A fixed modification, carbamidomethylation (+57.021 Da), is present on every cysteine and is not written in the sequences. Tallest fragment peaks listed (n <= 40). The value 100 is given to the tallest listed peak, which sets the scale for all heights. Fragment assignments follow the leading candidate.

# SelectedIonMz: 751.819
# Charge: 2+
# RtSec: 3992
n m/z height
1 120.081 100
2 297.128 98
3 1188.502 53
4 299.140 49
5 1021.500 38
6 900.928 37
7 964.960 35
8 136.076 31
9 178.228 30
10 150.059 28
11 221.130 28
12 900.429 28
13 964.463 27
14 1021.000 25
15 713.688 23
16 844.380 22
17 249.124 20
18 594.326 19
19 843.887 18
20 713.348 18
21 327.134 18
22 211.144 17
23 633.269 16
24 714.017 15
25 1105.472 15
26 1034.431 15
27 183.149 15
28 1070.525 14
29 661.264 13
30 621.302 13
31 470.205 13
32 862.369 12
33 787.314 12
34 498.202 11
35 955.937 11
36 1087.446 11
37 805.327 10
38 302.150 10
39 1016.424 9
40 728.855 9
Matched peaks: 150.059 -> y1+ +M, 297.128 -> y2+ +F, 327.134 -> b2+ +YY, 498.202 -> b5+ +GGG, 661.264 -> b6+ +Y, 805.327 -> b8+ +GS, 1034.431 -> b10+ +TQ, 1105.472 -> b11+ +A, 787.314 -> b8-H2O+, 1016.424 -> b10-H2O+, 1087.446 -> b11-H2O+, 1188.502 -> b12-H2O+, 299.140 -> a2+, 470.205 -> a5+, 633.269 -> a6+, 221.130 -> TF-CO internal, 249.124 -> TF internal, 120.081 -> imm. F, 136.076 -> imm. Y
First choice: YYGGGYGSTQATFM
Confidence: 99%
Modifications: none; Formula: C68H91N15O22S; Monoisotopic mass: 1501.6184 Da; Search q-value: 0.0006; Measured neutral mass: 1501.623 Da; Residues the ladder does not order: G7-S8, T9-Q10

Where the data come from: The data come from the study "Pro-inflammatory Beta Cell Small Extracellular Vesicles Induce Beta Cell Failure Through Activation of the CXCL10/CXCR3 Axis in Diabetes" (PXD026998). Biological source: Mus musculus. Sample conditions: strain: MIN6; material: small extracellular vesicles from beta cells. Digestion of the proteins employed trypsin. The spectra come from Orbitrap Fusion Lumos, and fragmentation was by HCD.